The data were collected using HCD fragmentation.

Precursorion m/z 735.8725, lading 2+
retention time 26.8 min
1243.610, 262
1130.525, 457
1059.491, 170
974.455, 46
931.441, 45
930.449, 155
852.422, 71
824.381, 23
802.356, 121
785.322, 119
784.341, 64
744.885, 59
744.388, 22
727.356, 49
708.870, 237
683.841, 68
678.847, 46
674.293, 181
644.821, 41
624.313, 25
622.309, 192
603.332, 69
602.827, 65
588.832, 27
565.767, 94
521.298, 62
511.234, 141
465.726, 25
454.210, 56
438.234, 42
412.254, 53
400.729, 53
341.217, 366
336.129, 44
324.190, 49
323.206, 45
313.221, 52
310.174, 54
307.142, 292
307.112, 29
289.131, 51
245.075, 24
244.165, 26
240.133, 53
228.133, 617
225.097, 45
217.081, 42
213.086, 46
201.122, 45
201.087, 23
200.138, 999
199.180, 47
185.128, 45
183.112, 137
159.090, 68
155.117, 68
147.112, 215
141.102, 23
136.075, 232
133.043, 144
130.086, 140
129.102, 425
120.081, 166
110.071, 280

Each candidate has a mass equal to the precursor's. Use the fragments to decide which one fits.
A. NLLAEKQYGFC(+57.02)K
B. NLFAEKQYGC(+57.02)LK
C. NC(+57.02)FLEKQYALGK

NLLAEKQYGFC(+57.02)K, listed as A.

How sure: 99%
Annotated peaks: [(120.081, "imm F"), (129.102, "y1-H2O+"), (130.086, "y1-NH3+"), (133.043, "imm C(cam)"), (136.075, "imm Y"), (147.112, "y1+"), (185.128, "internal LA"), (200.138, "a2+"), (201.087, "internal AE"), (228.133, "b2+"), (289.131, "y2-H2O+"), (307.142, "y2+"), (313.221, "a3+"), (323.206, "b3-H2O+"), (324.190, "b3-NH3+"), (341.217, "b3+"), (412.254, "b4+"), (454.210, "y3+"), (465.726, "y7++"), (511.234, "y4+"), (565.767, "y9++"), (622.309, "y10++"), (674.293, "y5+"), (678.847, "y11++"), (727.356, "parent-NH3++"), (785.322, "y6-NH3+"), (802.356, "y6+"), (930.449, "y7+"), (1059.491, "y8+"), (1130.525, "y9+"), (1243.610, "y10+")]